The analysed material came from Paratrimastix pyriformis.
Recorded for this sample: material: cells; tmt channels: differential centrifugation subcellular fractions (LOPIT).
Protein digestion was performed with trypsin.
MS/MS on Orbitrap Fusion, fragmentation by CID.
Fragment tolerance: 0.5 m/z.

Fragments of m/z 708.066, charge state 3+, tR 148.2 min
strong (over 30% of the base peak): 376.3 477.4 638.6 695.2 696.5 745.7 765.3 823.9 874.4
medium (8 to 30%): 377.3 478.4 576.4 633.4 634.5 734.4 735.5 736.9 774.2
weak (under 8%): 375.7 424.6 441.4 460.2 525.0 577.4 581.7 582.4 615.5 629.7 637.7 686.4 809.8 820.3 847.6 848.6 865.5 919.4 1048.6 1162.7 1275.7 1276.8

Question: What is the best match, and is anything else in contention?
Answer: (+229.16)-TLC(+57.02)SEVENLITGVTK(+229.16) - 0.99

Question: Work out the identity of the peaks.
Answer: 376.3 -> y_1 +K(+229.16), 477.4 -> y_2 +T, 633.4 -> y_4 +GV, 734.4 -> y_5 +T, 847.6 -> y_6 +I, 820.3 -> b_5, 919.4 -> b_6 +V, 1048.6 -> b_7 +E, 525.0 -> b_7++, 1162.7 -> b_8 +N, 1275.7 -> b_9 +L, 638.6 -> b_9++, 695.2 -> b_10++ +I, 745.7 -> b_11++ +T, 774.2 -> b_12++ +G, 823.9 -> b_13++ +V, 874.4 -> b_14++ +T, 615.5 -> y_4-H2O, 765.3 -> b_12-H2O++, 576.4 -> y_3 or a_3, 736.9 -> b_11-H2O++ or b_11-NH3++, 377.3 -> y_1 isotope, 478.4 -> y_2 isotope, 634.5 -> y_4 isotope, 735.5 -> y_5 isotope, 848.6 -> y_6 isotope, 1276.8 -> b_9 isotope

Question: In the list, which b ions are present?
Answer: b5, b6, b7, b8, b9, b10, b11, b12, b13 and b14.